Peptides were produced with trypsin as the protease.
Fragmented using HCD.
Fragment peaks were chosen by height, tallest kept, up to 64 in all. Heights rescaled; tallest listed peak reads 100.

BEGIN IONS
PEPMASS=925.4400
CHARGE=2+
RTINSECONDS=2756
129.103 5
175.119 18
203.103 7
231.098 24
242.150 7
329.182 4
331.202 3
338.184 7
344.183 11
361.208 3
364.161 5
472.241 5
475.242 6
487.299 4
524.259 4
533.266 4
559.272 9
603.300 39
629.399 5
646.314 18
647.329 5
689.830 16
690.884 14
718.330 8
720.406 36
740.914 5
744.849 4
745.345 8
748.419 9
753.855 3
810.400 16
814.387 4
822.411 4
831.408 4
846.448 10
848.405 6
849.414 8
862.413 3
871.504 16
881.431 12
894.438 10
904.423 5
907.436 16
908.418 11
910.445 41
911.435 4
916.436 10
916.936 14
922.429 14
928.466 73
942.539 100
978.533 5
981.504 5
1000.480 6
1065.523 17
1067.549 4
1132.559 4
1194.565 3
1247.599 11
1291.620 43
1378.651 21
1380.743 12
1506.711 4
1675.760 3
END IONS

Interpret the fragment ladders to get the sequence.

The precursor has m/z 925.4400 and charge 2+, which gives a neutral mass of 1848.865 Da.

Take water plus a proton (19.018) as the start and read the y series from the C-terminus:
y1 175.119: +156.101 = R
y2 338.184: +163.065 = Y
y3 475.242: +137.058 = H
y4 603.300: +128.058 = Q
y5 718.330: +115.030 = D
y6 831.408: +113.078 = L/I
y7 928.466: +97.058 = P
y8 1065.523: +137.057 = H
y9 1194.565: +129.042 = E
y10 1291.620: +97.055 = P
y11 1378.651: +87.031 = S
y12 1506.711: +128.060 = Q
Subtracting the last y ion from MH+: 343.16 = unidentified residues

b ions, from the N-terminus, starting at a proton (1.007):
b2 231.098: +230.091 = maybe E + T, or M + V; order not shown
b3 344.183: +113.085 = L/I
b4 472.241: +128.058 = Q
b5 559.272: +87.031 = S
b(n) 922.429: +363.157 = unidentified residues
b(n) 1132.559: +210.130 = maybe L/I + P; order not shown
b(n) 1247.599: +115.040 = D
b(n) 1675.760: +428.161 = unidentified residues
Between the last b ion and the whole peptide (MH+ - H2O): 156.10 = R

These singly charged ions give only part of the sequence: <gap 230.091>LQSPEHPLDQHYR. Any L could be I.

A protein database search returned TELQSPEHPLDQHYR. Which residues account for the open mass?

230.091: TE, 230.090 by calculation
Whole peptide: calculated 1848.875 Da, measured 1848.865.

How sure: almost certain, 99%
Annotation:
y1: 175.12
y2: 338.18
y3: 475.24
y4: 603.30
y5: 718.33
y6: 831.41
y7: 928.47
y8: 1065.52
y8++: 533.27
y9: 1194.57
y10: 1291.62
y10++: 646.31
y11: 1378.65
y11++: 689.83
y12: 1506.71
y12++: 753.86
y13++: 810.40
b2: 231.10
b3: 344.18
b4: 472.24
b5: 559.27
b8: 922.43
b10: 1132.56
b11: 1247.60
b14: 1675.76
y6-NH3: 814.39
y7-NH3: 911.44
y8-H2O++: 524.26
y12-H2O++: 744.85
y12-NH3++: 745.35
b8-H2O: 904.42
a2: 203.10
a8: 894.44
precursor-H2O++: 916.44
precursor-NH3++: 916.94
internal LQ: 242.15
internal LQS: 329.18
internal PEH: 364.16